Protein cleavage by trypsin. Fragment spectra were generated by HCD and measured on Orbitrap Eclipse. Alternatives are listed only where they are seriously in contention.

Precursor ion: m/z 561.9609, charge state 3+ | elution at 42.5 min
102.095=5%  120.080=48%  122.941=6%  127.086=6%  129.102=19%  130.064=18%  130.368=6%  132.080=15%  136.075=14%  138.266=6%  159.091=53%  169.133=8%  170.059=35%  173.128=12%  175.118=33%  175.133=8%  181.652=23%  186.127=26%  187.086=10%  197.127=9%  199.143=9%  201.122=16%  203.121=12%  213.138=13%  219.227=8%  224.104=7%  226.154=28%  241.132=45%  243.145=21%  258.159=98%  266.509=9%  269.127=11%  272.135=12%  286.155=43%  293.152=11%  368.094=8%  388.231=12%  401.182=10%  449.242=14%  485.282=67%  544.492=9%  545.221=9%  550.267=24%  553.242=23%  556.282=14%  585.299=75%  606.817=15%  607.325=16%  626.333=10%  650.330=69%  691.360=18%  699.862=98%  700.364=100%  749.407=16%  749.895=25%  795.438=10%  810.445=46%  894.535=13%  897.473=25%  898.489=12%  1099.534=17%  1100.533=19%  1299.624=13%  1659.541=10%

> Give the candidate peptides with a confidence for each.
WVVSISDSPKPPSER
ID confidence: secure, 99%

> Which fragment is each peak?
y13^2+i (700.364), a2 (258.159), y13^2 (699.862), y5 (585.299), y12^2 (650.330), W immonium (159.091), y7 (810.445), b2 (286.155), y1 (175.118), PK internal (226.154), y8 (897.473), y10^2 (550.267), y10+i (1100.533), y10 (1099.534), y11^2+i (607.325), SI internal (201.122), y11^2 (606.817), y8^2 (449.242), prec-NH3^3 (556.282), SI-CO internal (173.128), y5^2 (293.152), VV internal (199.143)

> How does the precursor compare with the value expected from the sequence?
Calculated m/z 561.9615 implies an error of -1.1 ppm.